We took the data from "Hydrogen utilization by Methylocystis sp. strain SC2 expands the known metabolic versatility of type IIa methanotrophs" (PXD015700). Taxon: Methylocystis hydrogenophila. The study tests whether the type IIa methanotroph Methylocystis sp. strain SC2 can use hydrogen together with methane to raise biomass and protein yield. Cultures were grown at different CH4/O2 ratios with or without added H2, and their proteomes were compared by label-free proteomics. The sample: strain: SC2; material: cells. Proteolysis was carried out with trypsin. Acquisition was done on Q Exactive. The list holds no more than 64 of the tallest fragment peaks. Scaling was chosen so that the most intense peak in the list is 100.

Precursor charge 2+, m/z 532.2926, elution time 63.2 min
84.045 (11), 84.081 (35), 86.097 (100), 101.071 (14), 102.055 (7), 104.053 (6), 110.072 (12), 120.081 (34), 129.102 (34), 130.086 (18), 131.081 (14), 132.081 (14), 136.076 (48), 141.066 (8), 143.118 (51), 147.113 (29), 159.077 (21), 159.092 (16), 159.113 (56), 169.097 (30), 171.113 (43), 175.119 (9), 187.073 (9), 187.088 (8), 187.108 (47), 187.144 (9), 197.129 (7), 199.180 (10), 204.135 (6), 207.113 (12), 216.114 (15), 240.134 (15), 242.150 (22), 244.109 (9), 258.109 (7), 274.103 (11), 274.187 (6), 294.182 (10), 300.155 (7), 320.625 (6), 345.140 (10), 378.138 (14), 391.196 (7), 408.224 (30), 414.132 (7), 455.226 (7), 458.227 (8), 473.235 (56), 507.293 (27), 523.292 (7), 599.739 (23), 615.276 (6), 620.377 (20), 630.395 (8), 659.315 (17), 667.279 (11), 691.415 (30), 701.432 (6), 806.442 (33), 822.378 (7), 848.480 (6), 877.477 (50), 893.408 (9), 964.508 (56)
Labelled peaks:
y1 +K 147.113
y2 +F 294.182
y3 +N 408.224
y4 +V 507.293
y5 +L 620.377
y6 +A 691.415
y7 +D 806.442
y8 +A 877.477
y9 +S 964.508
b2 +VS 187.108
y1-H2O 129.102
y1-NH3 130.086
y3-NH3 391.196
b2-H2O 169.097
b3-H2O 240.134
a2 159.113
p-H2O++ 523.292
internal SA-CO 131.081
internal SA-H2O 141.066
internal SA 159.077
internal AD 187.073
internal ADA 258.109
internal SAD 274.103
internal DAL 300.155
internal SADA 345.140
K-NH3 immonium 84.081
L/I immonium 86.097
F immonium 120.081
Assignment: VSADALVNFK (confident, 99%)
Mods: none; Formula: C48H78N12O15; Explained intensity: 59%; Measured neutral mass: 1062.571 Da